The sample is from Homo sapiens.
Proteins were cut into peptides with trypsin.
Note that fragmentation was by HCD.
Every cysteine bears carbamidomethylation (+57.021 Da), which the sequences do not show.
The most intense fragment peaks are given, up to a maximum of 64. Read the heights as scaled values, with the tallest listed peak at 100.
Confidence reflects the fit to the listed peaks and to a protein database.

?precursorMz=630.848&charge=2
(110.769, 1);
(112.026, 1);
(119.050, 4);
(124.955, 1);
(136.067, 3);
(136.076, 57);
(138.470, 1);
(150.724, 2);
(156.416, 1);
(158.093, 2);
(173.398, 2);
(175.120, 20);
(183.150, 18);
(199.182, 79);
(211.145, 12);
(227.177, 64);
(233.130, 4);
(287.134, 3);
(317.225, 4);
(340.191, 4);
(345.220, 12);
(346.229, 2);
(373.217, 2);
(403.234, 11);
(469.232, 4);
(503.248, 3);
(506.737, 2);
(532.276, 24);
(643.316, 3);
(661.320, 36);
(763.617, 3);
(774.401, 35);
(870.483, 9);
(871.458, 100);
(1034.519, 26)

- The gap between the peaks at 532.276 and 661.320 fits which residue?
  gap=129.044; residue=glutamine (Q) with deamidation; residue mass=129.043

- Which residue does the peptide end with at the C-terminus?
  Residue: arginine (R).

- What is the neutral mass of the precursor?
  1259.681 Da, the result of (m/z minus 1.00728) times 2.

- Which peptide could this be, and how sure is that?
  LLYPLQ[Deamidated]EVER
Certainty: 0.99
Alternative assignments: n/a

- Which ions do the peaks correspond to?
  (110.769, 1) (n/a);
(112.026, 1) (n/a);
(119.050, 4) (n/a);
(124.955, 1) (n/a);
(136.067, 3) (n/a);
(136.076, 57) (imm(Y));
(138.470, 1) (n/a);
(150.724, 2) (n/a);
(156.416, 1) (n/a);
(158.093, 2) (y1-NH3);
(173.398, 2) (n/a);
(175.120, 20) (y1);
(183.150, 18) (int PL-CO);
(199.182, 79) (a2);
(211.145, 12) (int PL);
(227.177, 64) (b2);
(233.130, 4) (n/a);
(287.134, 3) (y2-NH3);
(317.225, 4) (n/a);
(340.191, 4) (int PLQ[Deamidated]);
(345.220, 12) (n/a);
(346.229, 2) (n/a);
(373.217, 2) (n/a);
(403.234, 11) (y3);
(469.232, 4) (int PLQ[Deamidated]E);
(503.248, 3) (n/a);
(506.737, 2) (n/a);
(532.276, 24) (y4);
(643.316, 3) (n/a);
(661.320, 36) (y5);
(763.617, 3) (n/a);
(774.401, 35) (y6);
(870.483, 9) (n/a);
(871.458, 100) (y7);
(1034.519, 26) (y8)

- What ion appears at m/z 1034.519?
  The peak at m/z 1034.519 is the ion y8, which here means the last 8 residues (YPLQEVER), charge 1+.

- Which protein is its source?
  GTP-binding protein 8 (GTPBP8, Q8N3Z3), residues 47 to 56.